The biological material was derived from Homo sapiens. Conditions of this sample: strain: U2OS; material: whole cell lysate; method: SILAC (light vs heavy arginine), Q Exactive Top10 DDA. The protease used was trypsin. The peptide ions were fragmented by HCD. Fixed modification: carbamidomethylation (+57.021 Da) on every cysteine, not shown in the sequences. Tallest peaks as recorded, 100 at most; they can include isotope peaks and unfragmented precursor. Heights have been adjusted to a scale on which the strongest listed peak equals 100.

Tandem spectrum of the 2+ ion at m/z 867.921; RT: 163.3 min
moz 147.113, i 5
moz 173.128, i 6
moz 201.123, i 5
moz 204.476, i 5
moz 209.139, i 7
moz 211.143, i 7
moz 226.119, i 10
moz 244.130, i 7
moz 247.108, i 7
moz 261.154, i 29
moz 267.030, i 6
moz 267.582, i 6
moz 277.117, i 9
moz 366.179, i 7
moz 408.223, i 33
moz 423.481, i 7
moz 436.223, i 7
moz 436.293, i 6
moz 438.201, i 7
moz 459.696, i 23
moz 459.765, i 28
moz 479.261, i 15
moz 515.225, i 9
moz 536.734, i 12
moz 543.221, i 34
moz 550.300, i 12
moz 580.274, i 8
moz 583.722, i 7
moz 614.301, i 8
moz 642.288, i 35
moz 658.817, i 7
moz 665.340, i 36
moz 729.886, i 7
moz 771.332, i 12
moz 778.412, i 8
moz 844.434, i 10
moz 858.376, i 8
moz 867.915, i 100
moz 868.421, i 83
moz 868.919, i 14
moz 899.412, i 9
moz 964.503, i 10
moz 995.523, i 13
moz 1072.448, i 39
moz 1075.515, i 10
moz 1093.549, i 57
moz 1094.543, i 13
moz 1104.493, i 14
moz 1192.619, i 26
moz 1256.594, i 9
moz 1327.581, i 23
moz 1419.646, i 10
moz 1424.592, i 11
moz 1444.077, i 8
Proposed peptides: {"FEEHVQ[Deamidated]SVDIAAFNK": "very strong"}
Theoretical neutral mass: 1733.8261 Da
Bonds covered: 13 of 14
Protein: Elongation factor 1-delta (EEF1D, P29692)
Protein positions: 266-280
Taxon: Homo sapiens
Observed mass: 1733.827 Da
Assignments: precursor++ at 867.915; precursor++ iso1 at 868.421; y10+ at 1093.549; b9+ at 1072.448; y12++ at 665.340; b5+ at 642.288; b4+ at 543.221; y3+ at 408.223; y2+ at 261.154; y11+ at 1192.619; y4+ at 479.261; precursor++ iso2 at 868.919; y10+ iso1 at 1094.543; b6+ at 771.332; b9++ at 536.734; y5+ at 550.300; y9+ at 964.503; b2+ at 277.117; a4+ at 515.225; b11+ at 1256.594; b7+ at 858.376; y7+ at 778.412; y2-NH3+ at 244.130; int EHV at 366.179; y1+ at 147.113